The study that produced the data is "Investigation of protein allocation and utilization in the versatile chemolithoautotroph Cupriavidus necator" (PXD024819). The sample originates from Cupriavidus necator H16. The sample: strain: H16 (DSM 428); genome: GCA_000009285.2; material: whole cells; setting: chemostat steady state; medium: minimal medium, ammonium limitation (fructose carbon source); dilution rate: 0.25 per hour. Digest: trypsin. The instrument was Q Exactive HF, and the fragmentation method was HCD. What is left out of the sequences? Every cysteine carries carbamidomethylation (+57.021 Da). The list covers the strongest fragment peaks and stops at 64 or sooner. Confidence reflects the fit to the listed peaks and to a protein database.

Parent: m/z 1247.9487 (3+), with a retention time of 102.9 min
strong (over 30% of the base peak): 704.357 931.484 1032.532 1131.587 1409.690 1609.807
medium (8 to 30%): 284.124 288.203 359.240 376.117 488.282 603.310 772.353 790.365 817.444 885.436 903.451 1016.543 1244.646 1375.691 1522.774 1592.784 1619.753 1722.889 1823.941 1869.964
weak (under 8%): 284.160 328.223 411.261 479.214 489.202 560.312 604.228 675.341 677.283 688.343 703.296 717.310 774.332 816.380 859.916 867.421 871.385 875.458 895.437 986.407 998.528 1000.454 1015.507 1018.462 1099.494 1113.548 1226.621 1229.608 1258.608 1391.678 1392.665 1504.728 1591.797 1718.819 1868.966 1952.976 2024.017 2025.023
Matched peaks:
* 288.203 = y2
* 328.223 = b3
* 359.240 = y3
* 376.117 = internal-MED
* 411.261 = b4-18
* 479.214 = internal-SLYD
* 488.282 = y4
* 489.202 = internal-DLME
* 560.312 = b5
* 603.310 = y5
* 675.341 = b6
* 704.357 = y6
* 772.353 = b7-18
* 790.365 = b7
* 817.444 = y7
* 875.458 = a8
* 885.436 = b8-18
* 903.451 = b8
* 931.484 = y8
* 998.528 = b9-18
* 1015.507 = y9-17
* 1032.532 = y9
* 1113.548 = b10-18
* 1229.608 = y11-17
* 1244.646 = b11
* 1375.691 = b12
* 1391.678 = y12-18
* 1392.665 = y12-17
* 1409.690 = y12
* 1504.728 = b13
* 1522.774 = y13
* 1592.784 = y14-17
* 1609.807 = y14
* 1619.753 = b14
* 1718.819 = b15
* 1722.889 = y15
* 1823.941 = y16
* 1952.976 = y17
* 2024.017 = y18
* 2025.023 = y18 M+1
Potential peptides:
1) LITTMDDILDLMEDVAETISLYDVTNLTDEALR | secure
Modified residues: none
Monoisotopic mass: 3740.8264 Da
Bond coverage: 24 of 32